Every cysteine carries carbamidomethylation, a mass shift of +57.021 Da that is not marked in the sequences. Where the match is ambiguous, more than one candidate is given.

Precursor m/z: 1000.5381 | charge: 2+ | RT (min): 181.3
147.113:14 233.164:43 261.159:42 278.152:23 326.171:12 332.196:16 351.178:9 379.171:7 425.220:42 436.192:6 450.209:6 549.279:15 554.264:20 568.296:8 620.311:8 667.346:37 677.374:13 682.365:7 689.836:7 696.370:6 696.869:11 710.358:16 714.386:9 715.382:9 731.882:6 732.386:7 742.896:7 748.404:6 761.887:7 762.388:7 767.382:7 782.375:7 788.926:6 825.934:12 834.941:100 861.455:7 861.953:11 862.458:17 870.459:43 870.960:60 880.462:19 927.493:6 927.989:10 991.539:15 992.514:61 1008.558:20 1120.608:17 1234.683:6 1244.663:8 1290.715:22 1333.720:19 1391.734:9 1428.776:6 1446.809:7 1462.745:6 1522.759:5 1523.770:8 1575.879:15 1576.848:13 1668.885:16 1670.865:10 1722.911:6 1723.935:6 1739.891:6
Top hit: FIAPSGHGLKPLDIEFMK, probability 99%
Modified residues: none | Theoretical neutral mass: 1999.0601 Da | Precursor error: +0.8 ppm | Share of listed intensity explained: 81% | From protein: Septin-7 (SEPTIN7, Q16181) | Organism: Homo sapiens | Observed mass: 1999.062 Da | Residues whose order the peaks leave open: F1-I2, P4-S5, P11-L12
Peak assignments: 147.113 -> y1 | 233.164 -> a2 | 261.159 -> b2 | 278.152 -> y2 | 326.171 -> int. PLD | 332.196 -> b3 | 379.171 -> int. PSGH | 425.220 -> y3 | 436.192 -> int. PSGHG | 549.279 -> int. PSGHGL | 554.264 -> y4 | 568.296 -> int. PLDIE | 667.346 -> y5 | 682.365 -> a7 | 710.358 -> b7 | 714.386 -> y12++ | 742.896 -> y13++ | 767.382 -> b8 | 782.375 -> y6 | 825.934 -> y15-H2O++ | 834.941 -> y15++ | 861.455 -> y16-H2O++ | 861.953 -> b16++ | 862.458 -> b9-H2O | 870.459 -> y16++ | 870.960 -> y16++ isotope | 880.462 -> b9 | 927.493 -> b17++ | 927.989 -> b17++ isotope | 991.539 -> p-H2O++ | 992.514 -> y8 | 1008.558 -> b10 | 1120.608 -> y9 | 1290.715 -> y11 | 1333.720 -> b13 | 1428.776 -> b14-H2O | 1446.809 -> b14 | 1668.885 -> y15 | 1722.911 -> b16 | 1739.891 -> y16

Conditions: Species of origin: Homo sapiens. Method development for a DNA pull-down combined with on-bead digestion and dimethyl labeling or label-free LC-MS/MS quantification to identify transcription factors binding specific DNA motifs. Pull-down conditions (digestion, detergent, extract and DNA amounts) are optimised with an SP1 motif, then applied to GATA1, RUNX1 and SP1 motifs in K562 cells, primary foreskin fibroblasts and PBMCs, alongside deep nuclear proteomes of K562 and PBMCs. Experimental condition: material: peripheral blood mononuclear cell nuclear extract; treatment: none (nuclear proteome); extract: nuclear extract, FASP digest; method: label-free, SAX fractionation; fraction: SAX pH 6. Fragmentation mode: HCD.